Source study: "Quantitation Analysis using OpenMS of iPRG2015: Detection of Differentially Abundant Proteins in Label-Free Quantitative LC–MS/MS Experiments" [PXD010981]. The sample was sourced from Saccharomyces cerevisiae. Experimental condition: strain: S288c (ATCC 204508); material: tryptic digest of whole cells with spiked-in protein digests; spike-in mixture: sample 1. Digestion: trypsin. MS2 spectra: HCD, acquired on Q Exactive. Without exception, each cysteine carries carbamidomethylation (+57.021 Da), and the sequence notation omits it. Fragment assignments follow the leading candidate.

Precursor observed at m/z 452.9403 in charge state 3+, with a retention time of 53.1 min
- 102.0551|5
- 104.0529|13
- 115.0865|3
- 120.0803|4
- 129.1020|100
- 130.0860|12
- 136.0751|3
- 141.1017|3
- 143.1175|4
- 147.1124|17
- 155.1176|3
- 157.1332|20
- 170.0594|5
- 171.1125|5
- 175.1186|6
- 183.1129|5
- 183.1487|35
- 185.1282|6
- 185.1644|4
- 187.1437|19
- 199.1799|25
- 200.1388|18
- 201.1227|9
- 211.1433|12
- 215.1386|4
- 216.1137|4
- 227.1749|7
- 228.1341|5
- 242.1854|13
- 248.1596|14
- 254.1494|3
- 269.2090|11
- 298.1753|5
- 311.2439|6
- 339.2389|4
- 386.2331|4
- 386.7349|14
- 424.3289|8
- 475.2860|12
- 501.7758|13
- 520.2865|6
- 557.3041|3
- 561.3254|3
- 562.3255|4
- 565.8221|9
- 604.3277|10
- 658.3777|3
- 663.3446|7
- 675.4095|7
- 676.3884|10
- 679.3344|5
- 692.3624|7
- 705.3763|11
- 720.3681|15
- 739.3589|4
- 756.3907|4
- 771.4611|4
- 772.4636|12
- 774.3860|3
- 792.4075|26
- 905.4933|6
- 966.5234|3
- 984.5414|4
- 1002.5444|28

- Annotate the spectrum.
  147.1124 y1 +K | 248.1596 y2 +T | 475.2860 y4 +NL | 604.3277 y5 +E | 705.3763 y6 +T | 792.4075 y7 +S | 905.4933 y8 +I | 1002.5444 y9 +P | 501.7758 y9(2+) | 565.8221 y10(2+) +K | 227.1749 b2 +IL | 129.1020 y1-18 | 130.0860 y1-17 | 984.5414 y9-18 | 557.3041 y10-17(2+) | 199.1799 a2 | 298.1753 int(PIS) | 339.2389 int(LKP) | 102.0551 E immonium

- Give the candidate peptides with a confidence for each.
  1. ILKPISTENLTK: 99%